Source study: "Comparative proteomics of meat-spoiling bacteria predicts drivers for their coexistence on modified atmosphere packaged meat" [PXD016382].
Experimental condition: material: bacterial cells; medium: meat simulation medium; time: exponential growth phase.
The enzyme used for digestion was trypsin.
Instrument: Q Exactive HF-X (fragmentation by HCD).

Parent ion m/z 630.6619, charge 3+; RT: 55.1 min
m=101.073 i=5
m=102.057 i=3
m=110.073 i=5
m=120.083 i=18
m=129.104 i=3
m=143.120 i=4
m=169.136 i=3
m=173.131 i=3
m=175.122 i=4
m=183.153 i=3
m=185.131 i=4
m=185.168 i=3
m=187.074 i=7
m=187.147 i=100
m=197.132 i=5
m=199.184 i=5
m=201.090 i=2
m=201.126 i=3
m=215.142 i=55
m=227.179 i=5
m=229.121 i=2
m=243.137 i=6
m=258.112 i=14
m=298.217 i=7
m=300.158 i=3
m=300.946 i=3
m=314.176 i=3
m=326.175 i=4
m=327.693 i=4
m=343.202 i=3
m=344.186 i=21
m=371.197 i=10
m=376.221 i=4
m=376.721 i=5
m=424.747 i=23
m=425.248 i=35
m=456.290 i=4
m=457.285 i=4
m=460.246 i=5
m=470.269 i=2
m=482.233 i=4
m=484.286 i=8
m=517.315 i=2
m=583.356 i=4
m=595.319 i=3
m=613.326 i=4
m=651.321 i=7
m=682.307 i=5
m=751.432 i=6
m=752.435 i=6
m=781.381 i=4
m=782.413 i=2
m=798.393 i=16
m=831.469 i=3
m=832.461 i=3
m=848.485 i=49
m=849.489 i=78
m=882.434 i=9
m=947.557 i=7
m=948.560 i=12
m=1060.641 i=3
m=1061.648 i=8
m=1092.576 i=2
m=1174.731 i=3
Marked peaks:
y(5): 682.31
y(6): 781.38
y(7): 882.43
y(9): 1092.58
b(5): 651.32
b(6): 798.39
y(1)-H2O: 129.10
immonium E: 102.06
immonium F: 120.08
What it could be:
1. KPYDFFPLTVNYEEK, tentative, 60%
Neutral mass: 1888.964 Da